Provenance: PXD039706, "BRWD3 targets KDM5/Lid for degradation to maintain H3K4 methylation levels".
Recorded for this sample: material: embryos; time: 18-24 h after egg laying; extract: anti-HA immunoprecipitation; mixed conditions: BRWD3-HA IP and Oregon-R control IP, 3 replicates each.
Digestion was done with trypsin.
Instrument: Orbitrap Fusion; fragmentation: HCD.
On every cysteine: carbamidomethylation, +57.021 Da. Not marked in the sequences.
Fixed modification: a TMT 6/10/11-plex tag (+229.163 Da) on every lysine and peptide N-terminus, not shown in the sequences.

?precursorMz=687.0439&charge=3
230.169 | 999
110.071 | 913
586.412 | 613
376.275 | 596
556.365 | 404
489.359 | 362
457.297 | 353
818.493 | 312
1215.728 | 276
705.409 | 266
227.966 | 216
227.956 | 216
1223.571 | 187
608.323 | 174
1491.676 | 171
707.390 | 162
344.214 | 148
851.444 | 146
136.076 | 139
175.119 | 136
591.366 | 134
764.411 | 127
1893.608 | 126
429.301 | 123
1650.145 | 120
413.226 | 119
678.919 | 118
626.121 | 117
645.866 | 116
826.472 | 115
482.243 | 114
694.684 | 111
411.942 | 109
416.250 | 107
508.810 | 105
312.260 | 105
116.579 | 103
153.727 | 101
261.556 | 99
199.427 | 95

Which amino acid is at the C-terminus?
Lysine, symbol K.

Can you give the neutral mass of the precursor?
In daltons, 2058.110, from (m/z − 1.00728) × 3.

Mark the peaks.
[(110.071, "H immonium"), (136.076, "Y immonium"), (230.169, "intact tag"), (376.275, "y1"), (489.359, "y2"), (586.412, "y3"), (608.323, "b3"), (707.390, "b4"), (764.411, "b5"), (851.444, "b6"), (1223.571, "b9")]

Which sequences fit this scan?
YTNVGSENEIHPLK (0.99)

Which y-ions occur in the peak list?
y1, y2 and y3.

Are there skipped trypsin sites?
Missed sites: 0.

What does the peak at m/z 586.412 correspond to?
Ion y3 is the peak at m/z 586.412: the last 3 residues (PLK), charge 1+.